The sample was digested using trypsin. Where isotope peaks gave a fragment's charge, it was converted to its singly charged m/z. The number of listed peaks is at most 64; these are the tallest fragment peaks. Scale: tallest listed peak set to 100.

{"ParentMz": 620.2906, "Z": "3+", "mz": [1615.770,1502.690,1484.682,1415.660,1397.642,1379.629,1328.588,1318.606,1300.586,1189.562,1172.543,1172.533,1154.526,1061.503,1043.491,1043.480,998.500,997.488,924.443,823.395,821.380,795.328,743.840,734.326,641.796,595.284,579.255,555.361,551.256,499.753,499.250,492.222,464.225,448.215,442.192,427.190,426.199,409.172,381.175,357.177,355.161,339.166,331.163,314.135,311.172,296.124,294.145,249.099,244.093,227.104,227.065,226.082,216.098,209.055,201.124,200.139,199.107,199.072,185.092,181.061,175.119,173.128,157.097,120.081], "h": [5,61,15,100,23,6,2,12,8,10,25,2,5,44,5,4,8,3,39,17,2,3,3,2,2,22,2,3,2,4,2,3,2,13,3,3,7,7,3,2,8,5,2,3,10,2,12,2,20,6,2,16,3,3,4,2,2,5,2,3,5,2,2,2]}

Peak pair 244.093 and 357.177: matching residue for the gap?
Gap: 113.084 | Match: leucine or isoleucine (L/I) | Residue mass: 113.084

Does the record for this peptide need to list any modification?
No, none.

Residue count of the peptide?
It contains 16 residues.

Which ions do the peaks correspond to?
175.119 -> y1 | 448.215 -> y4 | 595.284 -> y5 | 823.395 -> y7 | 924.443 -> y8 | 1061.503 -> y9 | 1189.562 -> y10 | 1318.606 -> y11 | 1415.660 -> y12 | 1502.690 -> y13 | 1615.770 -> y14 | 244.093 -> b2 | 357.177 -> b3 | 1043.491 -> y9-H2O | 1172.533 -> y10-NH3 | 1300.586 -> y11-H2O | 1397.642 -> y12-H2O | 1484.682 -> y13-H2O | 226.082 -> b2-H2O | 227.065 -> b2-NH3 | 339.166 -> b3-H2O | 426.199 -> b4-H2O | 216.098 -> a2 | 157.097 -> int SP-CO | 173.128 -> int IS-CO | 185.092 -> int SP | 199.107 -> int PE-CO | 201.124 -> int IS | 227.104 -> int PE | 296.124 -> int SPE-H2O | 314.135 -> int SPE | 355.161 -> int PEQ | 442.192 -> int SPEQ | 492.222 -> int PEQH | 120.081 -> F immonium

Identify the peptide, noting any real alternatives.
ENISPEQHTDLFGSER
Conf.: 99%